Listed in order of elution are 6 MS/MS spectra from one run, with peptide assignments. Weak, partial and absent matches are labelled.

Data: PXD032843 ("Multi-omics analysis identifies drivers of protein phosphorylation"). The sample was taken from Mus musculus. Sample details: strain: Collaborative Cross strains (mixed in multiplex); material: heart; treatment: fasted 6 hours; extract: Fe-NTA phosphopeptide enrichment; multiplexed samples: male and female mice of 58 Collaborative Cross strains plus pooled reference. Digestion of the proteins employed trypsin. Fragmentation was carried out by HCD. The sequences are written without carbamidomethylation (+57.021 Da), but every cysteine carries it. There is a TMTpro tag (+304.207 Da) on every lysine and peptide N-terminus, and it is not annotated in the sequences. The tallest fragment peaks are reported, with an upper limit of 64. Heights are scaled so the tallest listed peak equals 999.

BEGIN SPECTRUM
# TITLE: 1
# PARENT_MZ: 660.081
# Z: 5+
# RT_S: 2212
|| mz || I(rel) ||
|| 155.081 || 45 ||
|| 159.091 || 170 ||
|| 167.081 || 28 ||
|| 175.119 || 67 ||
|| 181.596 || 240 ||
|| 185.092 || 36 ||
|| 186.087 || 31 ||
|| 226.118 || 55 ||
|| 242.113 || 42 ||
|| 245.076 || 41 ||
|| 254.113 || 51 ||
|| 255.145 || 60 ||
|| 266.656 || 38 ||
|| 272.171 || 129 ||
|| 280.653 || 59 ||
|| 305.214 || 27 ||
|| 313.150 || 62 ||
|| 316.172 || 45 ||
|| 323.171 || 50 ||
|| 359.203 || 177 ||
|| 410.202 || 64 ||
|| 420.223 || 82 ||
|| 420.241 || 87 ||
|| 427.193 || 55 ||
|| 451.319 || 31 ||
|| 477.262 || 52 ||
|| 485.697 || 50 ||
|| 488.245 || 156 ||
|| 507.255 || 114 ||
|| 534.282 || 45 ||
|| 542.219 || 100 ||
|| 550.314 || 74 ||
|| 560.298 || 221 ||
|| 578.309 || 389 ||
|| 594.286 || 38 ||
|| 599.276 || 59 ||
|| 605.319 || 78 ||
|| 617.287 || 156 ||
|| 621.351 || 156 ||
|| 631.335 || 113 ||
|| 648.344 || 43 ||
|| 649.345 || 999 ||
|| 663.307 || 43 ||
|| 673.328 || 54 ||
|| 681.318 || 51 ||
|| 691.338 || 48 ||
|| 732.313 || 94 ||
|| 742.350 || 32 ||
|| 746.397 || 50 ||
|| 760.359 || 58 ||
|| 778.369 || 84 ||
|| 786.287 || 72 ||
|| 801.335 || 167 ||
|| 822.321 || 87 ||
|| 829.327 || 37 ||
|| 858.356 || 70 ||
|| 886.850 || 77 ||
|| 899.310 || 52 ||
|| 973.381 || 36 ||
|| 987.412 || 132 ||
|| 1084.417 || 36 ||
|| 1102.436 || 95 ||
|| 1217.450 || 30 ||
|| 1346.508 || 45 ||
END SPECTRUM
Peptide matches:
- DGTAPPPQSPSSPGSGQDEDWS(ph)DEESPR 0.99
Monoisotopic mass: 3295.3751 Da
Backbone bonds with an ion: 12 of 27
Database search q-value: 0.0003
Neutral mass: 3295.369 Da
Order taken from the database: P6-W21
Labelled peaks:
- internal PG, 155.081
- imm. W, 159.091
- internal SP-H2O, 167.081
- y(1), 175.119
- internal SP, 185.092
- internal GQ, 186.087
- internal PQ, 226.118
- internal SPG, 242.113
- internal DE, 245.076
- y(2)-NH3, 255.145
- y(2), 272.171
- cleaved tag, 305.214
- internal PQS, 313.150
- internal PPQ, 323.171
- y(3), 359.203
- internal PPQS, 410.202
- internal PPPQ, 420.223
- b(1), 420.241
- internal PGSGQ, 427.193
- b(2), 477.262
- y(4), 488.245
- internal PPPQS, 507.255
- internal PGSGQD, 542.219
- a(3), 550.314
- b(3)-H2O, 560.298
- b(3), 578.309
- internal PPQSPS, 594.286
- y(5)-H2O, 599.276
- y(5), 617.287
- a(4), 621.351
- b(4)-H2O, 631.335
- b(4), 649.345
- y(6), 732.313
- b(5), 746.397
- y(7)-H3PO4, 801.335
- y(16)-H3PO4²⁺, 886.850
- y(7), 899.310
- y(8)-H3PO4, 987.412
- y(9)-H3PO4, 1102.436
- y(11)-H3PO4, 1346.508

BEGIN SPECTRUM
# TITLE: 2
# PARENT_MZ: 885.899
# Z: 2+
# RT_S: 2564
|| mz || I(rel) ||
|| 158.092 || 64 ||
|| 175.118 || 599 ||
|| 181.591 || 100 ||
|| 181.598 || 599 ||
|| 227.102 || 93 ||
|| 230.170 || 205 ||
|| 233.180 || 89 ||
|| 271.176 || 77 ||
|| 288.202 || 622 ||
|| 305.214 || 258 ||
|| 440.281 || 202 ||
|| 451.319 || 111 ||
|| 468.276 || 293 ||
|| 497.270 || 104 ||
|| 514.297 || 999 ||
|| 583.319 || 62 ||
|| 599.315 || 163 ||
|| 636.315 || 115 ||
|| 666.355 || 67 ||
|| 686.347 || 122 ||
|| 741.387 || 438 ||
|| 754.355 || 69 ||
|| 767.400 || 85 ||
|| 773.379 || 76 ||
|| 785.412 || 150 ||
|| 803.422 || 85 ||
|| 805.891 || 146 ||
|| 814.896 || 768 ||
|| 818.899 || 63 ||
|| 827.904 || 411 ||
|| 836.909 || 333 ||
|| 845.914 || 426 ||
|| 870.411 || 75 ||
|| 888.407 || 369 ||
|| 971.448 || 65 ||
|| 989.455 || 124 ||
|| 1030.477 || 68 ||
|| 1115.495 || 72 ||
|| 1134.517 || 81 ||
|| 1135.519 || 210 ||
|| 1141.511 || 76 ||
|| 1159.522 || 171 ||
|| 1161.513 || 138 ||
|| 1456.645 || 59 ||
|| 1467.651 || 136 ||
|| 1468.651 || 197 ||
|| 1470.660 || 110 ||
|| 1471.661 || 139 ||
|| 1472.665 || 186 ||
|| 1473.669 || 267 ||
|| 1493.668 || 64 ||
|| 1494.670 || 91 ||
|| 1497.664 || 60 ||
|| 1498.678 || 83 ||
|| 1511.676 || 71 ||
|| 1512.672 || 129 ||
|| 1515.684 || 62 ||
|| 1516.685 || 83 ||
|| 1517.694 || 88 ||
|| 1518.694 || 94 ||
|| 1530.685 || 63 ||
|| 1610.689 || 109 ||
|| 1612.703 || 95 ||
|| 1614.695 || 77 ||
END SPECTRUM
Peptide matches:
- YMSSDTTS(ph)PELR 0.98
Monoisotopic mass: 1769.7868 Da
Backbone bonds with an ion: 9 of 11
Neutral mass: 1769.783 Da
Order taken from the database: T7-S8, P9-E10
Labelled peaks:
- y(1)-NH3, 158.092
- y(1), 175.118
- internal PE, 227.102
- y(2)-NH3, 271.176
- y(2), 288.202
- cleaved tag, 305.214
- a(1), 440.281
- b(1), 468.276
- y(4)-NH3, 497.270
- y(4), 514.297
- y(5)-H3PO4, 583.319
- b(2), 599.315
- b(3), 686.347
- b(4), 773.379
- y(7)-H3PO4, 785.412
- prec-H3PO4²⁺, 836.909
- b(5), 888.407
- b(6)-H2O, 971.448
- b(6), 989.455
- b(8)-H3PO4, 1159.522

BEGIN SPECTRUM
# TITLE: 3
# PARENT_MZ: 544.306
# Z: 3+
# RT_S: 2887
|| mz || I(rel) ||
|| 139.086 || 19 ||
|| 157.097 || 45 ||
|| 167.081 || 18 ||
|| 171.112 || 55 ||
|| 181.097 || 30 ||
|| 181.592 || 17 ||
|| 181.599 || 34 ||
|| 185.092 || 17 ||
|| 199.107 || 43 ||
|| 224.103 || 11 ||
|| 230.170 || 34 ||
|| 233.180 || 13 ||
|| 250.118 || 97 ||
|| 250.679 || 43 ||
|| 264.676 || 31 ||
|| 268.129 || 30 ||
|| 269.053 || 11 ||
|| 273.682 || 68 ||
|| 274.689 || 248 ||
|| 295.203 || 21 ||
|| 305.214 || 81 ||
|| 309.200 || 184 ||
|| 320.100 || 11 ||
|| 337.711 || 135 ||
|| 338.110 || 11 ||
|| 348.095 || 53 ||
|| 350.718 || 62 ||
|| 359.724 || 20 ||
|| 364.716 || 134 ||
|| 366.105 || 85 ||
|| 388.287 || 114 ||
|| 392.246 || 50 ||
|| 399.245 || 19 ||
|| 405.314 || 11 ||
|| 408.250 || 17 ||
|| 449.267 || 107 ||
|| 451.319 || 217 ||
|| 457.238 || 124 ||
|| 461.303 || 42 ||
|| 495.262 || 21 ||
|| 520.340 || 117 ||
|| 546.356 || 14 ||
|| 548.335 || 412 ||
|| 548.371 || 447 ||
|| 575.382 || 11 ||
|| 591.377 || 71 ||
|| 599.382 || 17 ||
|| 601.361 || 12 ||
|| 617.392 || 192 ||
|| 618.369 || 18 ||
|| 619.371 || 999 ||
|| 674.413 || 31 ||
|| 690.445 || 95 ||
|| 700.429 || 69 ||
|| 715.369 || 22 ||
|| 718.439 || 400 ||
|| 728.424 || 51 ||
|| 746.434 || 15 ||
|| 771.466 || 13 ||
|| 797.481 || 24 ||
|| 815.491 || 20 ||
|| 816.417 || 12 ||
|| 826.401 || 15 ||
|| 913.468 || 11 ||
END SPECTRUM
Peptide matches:
- SGVAVPTS(ph)PK 0.99
Monoisotopic mass: 1629.8988 Da
Backbone bonds with an ion: 9 of 9
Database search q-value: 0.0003
Neutral mass: 1629.896 Da
Order taken from the database: none
Labelled peaks:
- internal GV, 157.097
- internal VA, 171.112
- internal PT-H2O, 181.097
- internal PT, 199.107
- internal TS(ph), 269.053
- y(2)²⁺, 274.689
- cleaved tag, 305.214
- y(3)-H3PO4²⁺, 309.200
- internal PTS(ph)-H2O, 348.095
- y(4)-H3PO4²⁺, 359.724
- internal PTS(ph), 366.105
- b(1), 392.246
- y(5)-H3PO4²⁺, 408.250
- b(2), 449.267
- y(1), 451.319
- y(5)²⁺, 457.238
- a(3), 520.340
- b(3), 548.335
- y(2), 548.371
- a(4), 591.377
- b(4)-H2O, 601.361
- y(3)-H3PO4, 617.392
- b(4), 619.371
- a(5), 690.445
- b(5)-H2O, 700.429
- y(3), 715.369
- b(5), 718.439
- b(6)-H2O, 797.481
- b(6), 815.491
- y(4), 816.417
- y(5), 913.468

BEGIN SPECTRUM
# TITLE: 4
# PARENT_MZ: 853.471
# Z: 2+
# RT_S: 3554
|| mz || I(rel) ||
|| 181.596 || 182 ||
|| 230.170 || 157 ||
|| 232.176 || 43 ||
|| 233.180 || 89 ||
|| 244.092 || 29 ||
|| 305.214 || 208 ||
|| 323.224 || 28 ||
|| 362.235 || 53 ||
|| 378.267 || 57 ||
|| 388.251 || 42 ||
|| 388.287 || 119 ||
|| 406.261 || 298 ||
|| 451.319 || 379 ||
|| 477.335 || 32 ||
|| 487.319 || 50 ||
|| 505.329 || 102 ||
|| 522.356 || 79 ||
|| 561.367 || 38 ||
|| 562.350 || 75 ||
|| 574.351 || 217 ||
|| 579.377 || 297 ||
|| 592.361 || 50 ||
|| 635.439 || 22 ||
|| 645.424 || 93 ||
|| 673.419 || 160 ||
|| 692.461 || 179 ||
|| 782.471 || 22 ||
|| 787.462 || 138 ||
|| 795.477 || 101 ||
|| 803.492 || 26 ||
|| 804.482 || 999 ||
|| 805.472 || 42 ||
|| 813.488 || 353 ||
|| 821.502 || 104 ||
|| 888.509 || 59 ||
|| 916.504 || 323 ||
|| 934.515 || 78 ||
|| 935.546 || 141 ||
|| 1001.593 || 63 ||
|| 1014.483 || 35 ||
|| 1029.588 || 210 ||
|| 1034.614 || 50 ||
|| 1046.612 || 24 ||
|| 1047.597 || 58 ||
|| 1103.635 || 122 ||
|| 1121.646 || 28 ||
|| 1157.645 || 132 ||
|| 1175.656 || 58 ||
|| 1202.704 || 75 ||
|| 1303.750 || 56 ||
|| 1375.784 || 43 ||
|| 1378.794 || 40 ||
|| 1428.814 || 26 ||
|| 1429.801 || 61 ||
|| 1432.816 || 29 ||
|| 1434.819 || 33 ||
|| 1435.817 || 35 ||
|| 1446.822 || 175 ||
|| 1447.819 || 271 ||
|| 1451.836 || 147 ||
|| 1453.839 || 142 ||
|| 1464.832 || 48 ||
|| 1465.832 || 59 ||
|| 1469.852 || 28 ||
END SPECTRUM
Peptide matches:
- TVS(ph)VNEIQK 0.99
Monoisotopic mass: 1704.9308 Da
Backbone bonds with an ion: 8 of 8
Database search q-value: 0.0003
Neutral mass: 1704.927 Da
Order taken from the database: none
Labelled peaks:
- internal NE, 244.092
- cleaved tag, 305.214
- a(1), 378.267
- b(1), 406.261
- y(1), 451.319
- a(2), 477.335
- b(2)-H2O, 487.319
- b(2), 505.329
- y(2)-H2O, 561.367
- y(2)-NH3, 562.350
- b(3)-H3PO4, 574.351
- y(2), 579.377
- b(4)-H3PO4, 673.419
- y(3), 692.461
- b(5)-H3PO4, 787.462
- y(4)-H2O, 803.492
- prec-H3PO4²⁺, 804.482
- y(4), 821.502
- b(6)-H3PO4, 916.504
- y(5), 935.546
- b(6), 1014.483
- b(7)-H3PO4, 1029.588
- y(6), 1034.614
- y(7)-H3PO4, 1103.635
- b(8)-H3PO4, 1157.645
- y(8)-H3PO4, 1202.704

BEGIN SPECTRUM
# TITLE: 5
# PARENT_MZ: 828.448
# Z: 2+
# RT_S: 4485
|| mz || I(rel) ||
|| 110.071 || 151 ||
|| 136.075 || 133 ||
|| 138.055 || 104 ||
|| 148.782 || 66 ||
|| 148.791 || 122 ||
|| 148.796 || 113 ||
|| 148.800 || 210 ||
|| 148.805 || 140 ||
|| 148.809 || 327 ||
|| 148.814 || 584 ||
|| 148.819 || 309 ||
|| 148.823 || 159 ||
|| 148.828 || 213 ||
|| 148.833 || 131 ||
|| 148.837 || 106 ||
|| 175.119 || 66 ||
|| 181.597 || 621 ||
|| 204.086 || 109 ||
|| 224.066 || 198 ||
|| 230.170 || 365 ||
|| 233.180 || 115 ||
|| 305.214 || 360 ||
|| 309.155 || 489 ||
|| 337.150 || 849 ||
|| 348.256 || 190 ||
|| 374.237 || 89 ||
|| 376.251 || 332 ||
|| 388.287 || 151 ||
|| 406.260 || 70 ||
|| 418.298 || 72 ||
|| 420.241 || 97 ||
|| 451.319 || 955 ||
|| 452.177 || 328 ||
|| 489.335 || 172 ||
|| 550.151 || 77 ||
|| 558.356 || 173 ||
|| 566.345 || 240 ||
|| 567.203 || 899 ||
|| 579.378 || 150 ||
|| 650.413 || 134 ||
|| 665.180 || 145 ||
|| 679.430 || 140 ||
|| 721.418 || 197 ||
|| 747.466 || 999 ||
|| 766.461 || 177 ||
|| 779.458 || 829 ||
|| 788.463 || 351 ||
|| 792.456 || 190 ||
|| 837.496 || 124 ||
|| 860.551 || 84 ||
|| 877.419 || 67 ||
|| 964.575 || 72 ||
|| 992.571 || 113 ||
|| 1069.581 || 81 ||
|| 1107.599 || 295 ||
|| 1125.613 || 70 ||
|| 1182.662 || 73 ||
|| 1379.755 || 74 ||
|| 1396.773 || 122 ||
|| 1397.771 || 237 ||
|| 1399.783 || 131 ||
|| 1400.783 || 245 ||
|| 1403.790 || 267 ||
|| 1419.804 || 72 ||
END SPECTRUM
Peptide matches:
- ALS(ph)YASLDK 0.99
Monoisotopic mass: 1654.8828 Da
Backbone bonds with an ion: 7 of 8
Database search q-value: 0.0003
Neutral mass: 1654.881 Da
Order taken from the database: S3-Y4
Labelled peaks:
- imm. Y, 136.075
- cleaved tag, 305.214
- a(1), 348.256
- b(1), 376.251
- y(1), 451.319
- b(2), 489.335
- b(3)-H3PO4, 558.356
- y(2), 566.345
- y(3), 679.430
- b(4)-H3PO4, 721.418
- y(4), 766.461
- prec-H3PO4²⁺, 779.458
- b(5)-H3PO4, 792.456
- y(5), 837.496
- b(7)-H3PO4, 992.571
- y(7)-H3PO4, 1069.581
- b(8)-H3PO4, 1107.599
- y(8)-H3PO4, 1182.662

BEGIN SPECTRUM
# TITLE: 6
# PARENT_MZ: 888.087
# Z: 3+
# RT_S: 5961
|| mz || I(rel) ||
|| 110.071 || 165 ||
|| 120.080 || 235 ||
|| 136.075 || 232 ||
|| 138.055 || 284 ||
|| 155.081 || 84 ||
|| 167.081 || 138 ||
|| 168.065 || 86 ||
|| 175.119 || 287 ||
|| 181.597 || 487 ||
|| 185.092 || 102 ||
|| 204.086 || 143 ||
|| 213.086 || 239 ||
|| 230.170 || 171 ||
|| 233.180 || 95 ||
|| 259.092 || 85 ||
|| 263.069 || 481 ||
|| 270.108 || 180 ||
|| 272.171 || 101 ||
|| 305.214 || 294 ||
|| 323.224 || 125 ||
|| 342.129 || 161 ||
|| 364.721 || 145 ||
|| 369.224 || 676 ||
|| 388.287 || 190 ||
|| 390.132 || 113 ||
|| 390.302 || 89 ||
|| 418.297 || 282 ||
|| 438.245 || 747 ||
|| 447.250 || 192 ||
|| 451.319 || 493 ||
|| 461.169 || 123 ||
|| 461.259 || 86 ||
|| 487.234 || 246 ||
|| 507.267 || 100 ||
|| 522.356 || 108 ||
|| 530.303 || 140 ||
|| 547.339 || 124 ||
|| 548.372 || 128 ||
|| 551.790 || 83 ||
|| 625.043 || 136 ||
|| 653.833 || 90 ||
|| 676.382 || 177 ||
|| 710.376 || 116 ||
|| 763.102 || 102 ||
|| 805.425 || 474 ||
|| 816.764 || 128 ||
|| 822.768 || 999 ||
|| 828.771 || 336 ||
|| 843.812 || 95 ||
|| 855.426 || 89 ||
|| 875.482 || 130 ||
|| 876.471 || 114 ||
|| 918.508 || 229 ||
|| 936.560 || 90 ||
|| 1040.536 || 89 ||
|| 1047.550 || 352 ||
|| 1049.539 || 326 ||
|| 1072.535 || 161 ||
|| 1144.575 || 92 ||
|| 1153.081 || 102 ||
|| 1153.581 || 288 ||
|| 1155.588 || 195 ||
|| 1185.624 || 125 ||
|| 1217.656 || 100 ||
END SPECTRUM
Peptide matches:
- LEEELELGFSAS(ph)PPSRS(ph)PPR 0.60
- LEEELELGFSAS(ph)PPS(ph)RSPPR 0.25
- LEEELELGFS(ph)ASPPSRS(ph)PPR 0.05
The site of the modification is ambiguous.
Neutral mass: 2661.239 Da
Labelled peaks for the first candidate:
- imm. F, 120.080
- y(1), 175.119
- y(2), 272.171
- cleaved tag, 305.214
- y(3), 369.224
- a(1), 390.302
- b(1), 418.297
- y(4)-H3PO4, 438.245
- y(8)²⁺, 487.234
- b(2), 547.339
- b(3), 676.382
- b(4), 805.425
- prec-H3PO4³⁺, 855.426
- y(8)-H3PO4, 875.482
- b(5), 918.508
- b(6), 1047.550
- b(8), 1217.656